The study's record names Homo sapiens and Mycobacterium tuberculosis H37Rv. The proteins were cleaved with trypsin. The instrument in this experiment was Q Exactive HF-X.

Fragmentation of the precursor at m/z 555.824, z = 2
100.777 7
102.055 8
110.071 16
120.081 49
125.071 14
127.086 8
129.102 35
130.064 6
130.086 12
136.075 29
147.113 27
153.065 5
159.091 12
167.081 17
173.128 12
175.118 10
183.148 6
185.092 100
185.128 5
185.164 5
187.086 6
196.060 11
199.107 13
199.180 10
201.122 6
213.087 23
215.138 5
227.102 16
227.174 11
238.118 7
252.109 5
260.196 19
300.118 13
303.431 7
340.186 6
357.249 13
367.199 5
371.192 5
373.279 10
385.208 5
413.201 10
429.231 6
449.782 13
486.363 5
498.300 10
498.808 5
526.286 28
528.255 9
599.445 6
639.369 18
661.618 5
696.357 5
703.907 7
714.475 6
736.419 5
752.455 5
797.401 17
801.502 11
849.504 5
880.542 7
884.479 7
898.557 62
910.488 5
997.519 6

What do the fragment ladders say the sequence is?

The precursor's neutral mass is 1109.633 Da, given m/z 555.824 and charge 2+.

y-ion ladder, read starting at the C-terminus, from H2O plus a proton (19.018):
y1 147.113: +128.095 = K
y2 260.196: +113.083 = L/I
y3 373.279: +113.083 = L/I
y4 486.363: +113.084 = L/I
y5 599.445: +113.082 = L/I
y6 714.475: +115.030 = D
y7 801.502: +87.027 = S
y8 898.557: +97.055 = P
The last y ion falls 212.08 short of MH+, which corresponds to perhaps D + P (order unknown)

Partial sequence: [212.08 Da]PSDLLLLK. Read L as L or I.

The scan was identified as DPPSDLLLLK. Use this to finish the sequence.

212.08 = DP (calculated 212.080)
Peptide mass: 1109.633 Da (calculated).

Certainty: firm
Ions assigned: 147.113 is y1; 260.196 is y2; 373.279 is y3; 486.363 is y4; 599.445 is y5; 714.475 is y6; 801.502 is y7; 898.557 is y8; 449.782 is y8++; 213.087 is b2; 129.102 is y1-H2O; 130.086 is y1-NH3; 880.542 is y8-H2O; 185.092 is a2; 300.118 is internal-PSD; 413.201 is internal-PSDL; 429.231 is internal-SDLL; 526.286 is internal-PSDLL; 639.369 is internal-PSDLLL